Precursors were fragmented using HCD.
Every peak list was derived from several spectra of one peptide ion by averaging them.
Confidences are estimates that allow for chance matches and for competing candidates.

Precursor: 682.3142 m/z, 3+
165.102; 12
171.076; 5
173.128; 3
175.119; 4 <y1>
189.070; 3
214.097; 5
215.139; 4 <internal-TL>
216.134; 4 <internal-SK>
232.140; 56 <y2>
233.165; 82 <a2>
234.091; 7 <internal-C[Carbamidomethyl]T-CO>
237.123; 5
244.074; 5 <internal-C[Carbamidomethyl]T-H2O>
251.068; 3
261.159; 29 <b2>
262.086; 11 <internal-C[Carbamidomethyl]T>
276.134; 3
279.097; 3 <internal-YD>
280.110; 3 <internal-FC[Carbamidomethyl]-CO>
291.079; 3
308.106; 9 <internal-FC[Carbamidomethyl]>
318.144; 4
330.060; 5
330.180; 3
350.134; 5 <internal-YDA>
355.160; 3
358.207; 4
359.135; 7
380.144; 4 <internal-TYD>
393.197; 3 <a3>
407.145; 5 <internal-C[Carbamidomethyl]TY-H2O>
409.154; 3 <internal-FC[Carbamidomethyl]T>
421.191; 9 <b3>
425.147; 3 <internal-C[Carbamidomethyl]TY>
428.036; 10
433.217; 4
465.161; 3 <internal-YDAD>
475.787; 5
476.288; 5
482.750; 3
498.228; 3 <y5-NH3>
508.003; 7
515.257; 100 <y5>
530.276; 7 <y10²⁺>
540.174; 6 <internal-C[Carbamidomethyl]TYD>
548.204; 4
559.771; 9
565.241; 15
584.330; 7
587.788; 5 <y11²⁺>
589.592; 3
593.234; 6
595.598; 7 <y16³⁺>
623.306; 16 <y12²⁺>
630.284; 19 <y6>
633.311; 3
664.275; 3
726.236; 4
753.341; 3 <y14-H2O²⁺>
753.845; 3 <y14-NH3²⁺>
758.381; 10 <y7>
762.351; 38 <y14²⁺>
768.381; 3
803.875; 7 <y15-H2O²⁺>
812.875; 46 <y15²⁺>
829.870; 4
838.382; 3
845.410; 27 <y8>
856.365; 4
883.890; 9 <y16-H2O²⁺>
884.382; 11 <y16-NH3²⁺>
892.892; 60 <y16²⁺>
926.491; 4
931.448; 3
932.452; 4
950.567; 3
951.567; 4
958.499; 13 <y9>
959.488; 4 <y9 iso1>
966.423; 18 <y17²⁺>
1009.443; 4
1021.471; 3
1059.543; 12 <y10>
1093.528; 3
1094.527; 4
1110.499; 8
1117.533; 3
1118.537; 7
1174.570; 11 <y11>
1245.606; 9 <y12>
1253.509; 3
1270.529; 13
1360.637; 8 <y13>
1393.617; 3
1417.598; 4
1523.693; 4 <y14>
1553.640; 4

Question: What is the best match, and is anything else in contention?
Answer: IFC[Carbamidomethyl]TYDADTLSKDPADGR
ID confidence: 99%
Competing matches: none found